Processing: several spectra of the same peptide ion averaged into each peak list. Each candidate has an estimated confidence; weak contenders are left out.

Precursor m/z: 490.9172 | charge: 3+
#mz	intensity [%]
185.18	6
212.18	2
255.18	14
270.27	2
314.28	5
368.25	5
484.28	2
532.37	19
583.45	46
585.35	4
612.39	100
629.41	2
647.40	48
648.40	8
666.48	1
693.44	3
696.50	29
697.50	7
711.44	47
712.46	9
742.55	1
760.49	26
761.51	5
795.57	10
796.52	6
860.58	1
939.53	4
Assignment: RNDPEVIDM(ox)LPR
Assignment confidence: very likely
Modified residues: oxidation on M9
Chemical formula: C61H103N19O21S
Theoretical neutral mass: 1469.7297 Da
Backbone bonds with an ion: 4 of 11
Order not shown by the fragments: R1-E5, M9-R12
What each peak is: 255.18 y2-NH3, 532.37 y4, 612.39 b5, 647.40 y5, 648.40 y5 isotope, 693.44 b6-H2O, 711.44 b6, 712.46 b6 isotope, 760.49 y6, 761.51 y6 isotope, 939.53 b8

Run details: The biological material was derived from Zea mays. Fragmentation method: HCD. Fragment m/z values are accurate only to about 0.5.